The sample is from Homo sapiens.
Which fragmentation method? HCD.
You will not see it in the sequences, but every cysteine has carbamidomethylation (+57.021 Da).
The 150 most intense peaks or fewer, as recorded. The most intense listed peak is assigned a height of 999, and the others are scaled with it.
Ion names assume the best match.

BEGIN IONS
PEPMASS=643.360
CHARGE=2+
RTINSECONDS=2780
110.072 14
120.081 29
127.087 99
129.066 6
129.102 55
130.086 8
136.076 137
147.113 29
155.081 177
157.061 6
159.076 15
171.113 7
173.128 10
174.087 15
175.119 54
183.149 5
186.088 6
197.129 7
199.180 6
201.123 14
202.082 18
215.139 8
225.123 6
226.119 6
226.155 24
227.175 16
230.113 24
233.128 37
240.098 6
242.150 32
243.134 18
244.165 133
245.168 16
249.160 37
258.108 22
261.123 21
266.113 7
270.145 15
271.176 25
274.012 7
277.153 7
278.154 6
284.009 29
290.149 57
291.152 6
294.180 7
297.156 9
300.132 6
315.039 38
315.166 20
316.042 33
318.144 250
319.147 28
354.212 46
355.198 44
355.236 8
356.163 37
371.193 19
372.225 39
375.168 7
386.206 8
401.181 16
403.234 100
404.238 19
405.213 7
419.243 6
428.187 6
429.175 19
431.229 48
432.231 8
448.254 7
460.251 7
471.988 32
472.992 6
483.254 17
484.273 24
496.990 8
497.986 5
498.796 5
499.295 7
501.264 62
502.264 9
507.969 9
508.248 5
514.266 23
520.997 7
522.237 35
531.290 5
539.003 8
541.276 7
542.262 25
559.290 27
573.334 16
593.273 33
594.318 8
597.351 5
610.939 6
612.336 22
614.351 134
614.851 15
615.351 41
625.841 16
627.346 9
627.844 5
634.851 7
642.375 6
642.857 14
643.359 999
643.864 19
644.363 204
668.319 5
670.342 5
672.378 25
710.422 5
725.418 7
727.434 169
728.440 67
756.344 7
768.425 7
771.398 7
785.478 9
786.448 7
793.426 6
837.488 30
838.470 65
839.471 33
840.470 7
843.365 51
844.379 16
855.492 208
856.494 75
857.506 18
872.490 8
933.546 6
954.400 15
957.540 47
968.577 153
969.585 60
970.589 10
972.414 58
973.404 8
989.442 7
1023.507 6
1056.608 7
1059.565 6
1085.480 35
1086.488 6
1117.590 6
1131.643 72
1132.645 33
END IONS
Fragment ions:
127.09	a2
129.10	y1-H2O
130.09	y1-NH3
136.08	imm. Y
147.11	y1
155.08	b2
199.18	int. IL-CO
215.14	int. LE-CO
225.12	int. LE-H2O
226.12	int. QP
226.16	y2-H2O
227.18	int. IL
230.11	int. EQ-CO
233.13	int. PY-CO
240.10	int. EQ-H2O
242.15	int. LQ
243.13	int. LE
244.17	y2
245.17	y2 M+1
249.16	int. YL-CO
258.11	int. EQ
261.12	int. PY
277.15	int. YL
290.15	a3
291.15	a3 M+1
300.13	b3-H2O
318.14	b3
319.15	b3 M+1
354.21	y3-H2O
355.20	y3-NH3
355.24	int. LQI
371.19	int. LEQ
372.23	y3
403.23	a4
404.24	a4 M+1
405.21	int. YLQ
419.24	y7-H2O²⁺
431.23	b4
432.23	b4 M+1
483.25	y4-H2O
484.27	int. QILE
501.26	y4
502.26	int. PYLQ
531.29	a5
541.28	b5-H2O
542.26	b5-NH3
559.29	b5
614.35	y5
615.35	int. PYLQI
634.85	precursor-NH3²⁺
643.36	precursor²⁺
643.86	precursor²⁺ M+1
727.43	y6
728.44	y6 M+1
768.43	b7-NH3
837.49	y7-H2O
838.47	y7-NH3
839.47	y7-NH3 M+1
840.47	y7-NH3 M+2
855.49	y7
856.49	y7 M+1
968.58	y8
969.59	y8 M+1
970.59	y8 M+2
1131.64	y9
1132.65	y9 M+1
Assignment: GPYLQILEQPK 0.99
Chemical formula: C60H96N14O17
Theoretical neutral mass: 1284.7078 Da
Matched intensity: 74%
Source protein: Nuclear factor NF-kappa-B p105 subunit (NFKB1, P19838)
Position in protein: 41-51
Species: Homo sapiens
Residues the ladder does not order: G1-P2